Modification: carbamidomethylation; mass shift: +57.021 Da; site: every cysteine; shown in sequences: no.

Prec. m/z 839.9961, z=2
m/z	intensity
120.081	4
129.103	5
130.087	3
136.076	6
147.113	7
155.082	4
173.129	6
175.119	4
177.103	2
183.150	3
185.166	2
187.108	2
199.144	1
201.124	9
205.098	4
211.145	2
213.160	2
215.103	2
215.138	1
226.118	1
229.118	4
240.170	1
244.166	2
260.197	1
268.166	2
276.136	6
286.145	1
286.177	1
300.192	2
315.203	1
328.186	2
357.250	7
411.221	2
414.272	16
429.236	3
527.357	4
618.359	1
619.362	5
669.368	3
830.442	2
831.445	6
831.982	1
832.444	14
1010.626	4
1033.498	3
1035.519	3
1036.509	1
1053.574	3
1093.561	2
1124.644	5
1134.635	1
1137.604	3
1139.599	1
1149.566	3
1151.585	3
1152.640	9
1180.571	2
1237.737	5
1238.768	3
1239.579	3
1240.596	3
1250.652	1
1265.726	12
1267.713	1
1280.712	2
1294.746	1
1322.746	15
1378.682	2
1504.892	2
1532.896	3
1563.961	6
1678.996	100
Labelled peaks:
147.113: y1
260.197: y2
357.250: y3
414.272: y4
527.357: y5
1010.626: y10
1563.961: y15
215.103: b2
328.186: b3
669.368: b6
1053.574: b10
1152.640: b11
1265.726: b12
1322.746: b13
1532.896: b15
129.103: y1-H2O
130.087: y1-NH3
1134.635: b11-H2O
187.108: a2
300.192: a3
1124.644: a11
1237.737: a12
1294.746: a13
1504.892: a15
1678.996: p
268.166: int IGP
Leading candidate: DVLGQRPSLSVIGPLK
Confidence in the match: almost certain, 99%
Other candidates: none in contention
PTMs: none
Monoisotopic mass: 1677.9778 Da
Precursor error: -0.1 ppm
Bonds covered: 10 of 15
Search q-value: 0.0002
Source protein: Protease 3 (ptrA2, A0ABY3YWZ9)
Location: 432-447
Precursor neutral mass: 1677.978 Da
Residues whose order the peaks leave open: G4-R6, P7-S10

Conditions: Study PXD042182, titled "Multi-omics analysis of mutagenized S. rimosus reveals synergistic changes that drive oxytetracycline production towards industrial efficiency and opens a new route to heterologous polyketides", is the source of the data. Sample origin: Streptomyces rimosus subsp. rimosus. The sample: material: cells. Digested with trypsin. Measurements were performed with Q Exactive HF as the instrument. Charge deconvolution was applied to those fragments whose charge was readable.